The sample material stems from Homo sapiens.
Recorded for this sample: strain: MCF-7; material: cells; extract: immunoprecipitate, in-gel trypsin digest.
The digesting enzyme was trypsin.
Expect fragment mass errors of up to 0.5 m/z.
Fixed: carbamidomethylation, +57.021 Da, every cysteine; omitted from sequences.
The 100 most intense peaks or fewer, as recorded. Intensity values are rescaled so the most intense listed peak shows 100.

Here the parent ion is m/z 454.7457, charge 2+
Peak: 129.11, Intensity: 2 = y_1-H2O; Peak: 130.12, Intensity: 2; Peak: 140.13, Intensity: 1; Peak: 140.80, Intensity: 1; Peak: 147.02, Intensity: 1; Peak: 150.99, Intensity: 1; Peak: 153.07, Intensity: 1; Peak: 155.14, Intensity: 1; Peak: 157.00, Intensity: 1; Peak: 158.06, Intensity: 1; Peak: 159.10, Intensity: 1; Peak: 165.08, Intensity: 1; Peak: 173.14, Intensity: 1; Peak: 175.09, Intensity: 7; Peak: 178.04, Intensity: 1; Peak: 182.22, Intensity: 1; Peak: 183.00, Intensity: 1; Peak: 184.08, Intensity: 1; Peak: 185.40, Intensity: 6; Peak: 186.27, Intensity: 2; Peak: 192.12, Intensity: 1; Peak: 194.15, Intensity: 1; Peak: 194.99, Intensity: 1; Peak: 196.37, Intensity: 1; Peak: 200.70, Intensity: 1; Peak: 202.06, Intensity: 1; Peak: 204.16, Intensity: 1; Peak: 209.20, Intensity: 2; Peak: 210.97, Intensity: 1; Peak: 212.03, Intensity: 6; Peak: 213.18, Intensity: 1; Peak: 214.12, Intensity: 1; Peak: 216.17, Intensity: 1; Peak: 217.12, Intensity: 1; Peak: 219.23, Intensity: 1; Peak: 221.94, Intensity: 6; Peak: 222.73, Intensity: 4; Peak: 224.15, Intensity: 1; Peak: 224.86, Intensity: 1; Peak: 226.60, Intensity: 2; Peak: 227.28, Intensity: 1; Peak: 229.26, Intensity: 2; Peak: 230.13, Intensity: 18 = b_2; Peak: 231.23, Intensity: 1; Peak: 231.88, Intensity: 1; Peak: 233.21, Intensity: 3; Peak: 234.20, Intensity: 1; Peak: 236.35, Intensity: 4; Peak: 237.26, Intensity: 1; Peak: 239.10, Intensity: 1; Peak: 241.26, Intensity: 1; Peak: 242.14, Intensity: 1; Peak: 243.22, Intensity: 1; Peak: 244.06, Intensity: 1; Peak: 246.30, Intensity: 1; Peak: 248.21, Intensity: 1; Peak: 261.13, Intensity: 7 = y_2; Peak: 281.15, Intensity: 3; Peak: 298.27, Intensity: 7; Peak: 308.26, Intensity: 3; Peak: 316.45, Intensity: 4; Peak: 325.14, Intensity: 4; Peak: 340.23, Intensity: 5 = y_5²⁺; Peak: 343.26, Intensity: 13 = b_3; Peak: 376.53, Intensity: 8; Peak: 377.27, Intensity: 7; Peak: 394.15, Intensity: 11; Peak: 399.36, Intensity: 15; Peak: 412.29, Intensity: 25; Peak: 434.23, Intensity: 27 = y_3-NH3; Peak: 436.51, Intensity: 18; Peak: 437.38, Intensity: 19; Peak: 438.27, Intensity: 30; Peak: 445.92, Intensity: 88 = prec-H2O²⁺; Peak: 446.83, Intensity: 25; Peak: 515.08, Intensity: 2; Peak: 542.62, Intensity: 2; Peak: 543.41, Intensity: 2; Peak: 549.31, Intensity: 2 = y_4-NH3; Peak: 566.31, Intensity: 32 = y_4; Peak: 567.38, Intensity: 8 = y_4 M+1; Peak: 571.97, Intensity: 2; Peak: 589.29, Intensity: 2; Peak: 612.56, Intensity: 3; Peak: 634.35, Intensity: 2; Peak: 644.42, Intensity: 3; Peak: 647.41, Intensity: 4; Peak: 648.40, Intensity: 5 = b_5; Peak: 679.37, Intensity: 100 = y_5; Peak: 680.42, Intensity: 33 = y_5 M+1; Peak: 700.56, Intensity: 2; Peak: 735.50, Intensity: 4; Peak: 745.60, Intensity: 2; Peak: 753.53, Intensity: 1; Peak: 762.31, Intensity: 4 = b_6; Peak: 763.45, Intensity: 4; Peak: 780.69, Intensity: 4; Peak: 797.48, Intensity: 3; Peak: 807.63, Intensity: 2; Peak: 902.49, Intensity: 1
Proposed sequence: TKIDW(kyn)NK (80%) or anything else (20%)